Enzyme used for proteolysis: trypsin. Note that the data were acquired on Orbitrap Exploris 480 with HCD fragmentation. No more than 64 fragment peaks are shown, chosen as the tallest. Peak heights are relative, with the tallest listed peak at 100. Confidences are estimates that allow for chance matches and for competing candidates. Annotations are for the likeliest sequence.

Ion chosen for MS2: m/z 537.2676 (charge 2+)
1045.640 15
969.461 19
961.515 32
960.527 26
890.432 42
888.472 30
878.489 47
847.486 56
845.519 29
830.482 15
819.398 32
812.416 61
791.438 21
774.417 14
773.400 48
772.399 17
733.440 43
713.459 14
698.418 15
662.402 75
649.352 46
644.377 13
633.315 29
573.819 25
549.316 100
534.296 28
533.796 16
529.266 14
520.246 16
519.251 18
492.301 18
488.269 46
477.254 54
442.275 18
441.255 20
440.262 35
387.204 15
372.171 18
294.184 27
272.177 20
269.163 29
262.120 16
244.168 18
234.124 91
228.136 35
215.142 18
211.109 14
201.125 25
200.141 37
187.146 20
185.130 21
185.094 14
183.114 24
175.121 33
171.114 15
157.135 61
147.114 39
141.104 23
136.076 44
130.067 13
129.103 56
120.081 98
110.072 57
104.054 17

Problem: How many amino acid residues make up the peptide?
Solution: Residues: 8.

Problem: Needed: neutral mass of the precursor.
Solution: 1072.521 Da, found by subtracting 1.00728 from the m/z and multiplying the difference by 2.

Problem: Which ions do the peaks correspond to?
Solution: 147.114 [y1 +K]; 294.184 [y2 +F]; 441.255 [y3 +F]; 649.352 [y5 +AH]; 812.416 [y6 +Y]; 262.120 [b2 +NF]; 129.103 [y1-H2O]; 234.124 [a2]; 372.171 [int YAH]; 110.072 [imm. H]; 120.081 [imm. F]; 136.076 [imm. Y]

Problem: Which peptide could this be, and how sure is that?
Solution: NFYAHFFK
Probability: 0.99
Further peaks fit a co-eluting peptide: LNNALGGFIR/2 at m/z 537.81, with 175.121 [y1]; 228.136 [b2]; 549.316 [y5]; 662.402 [y6]; 733.440 [y7]; 847.486 [y8]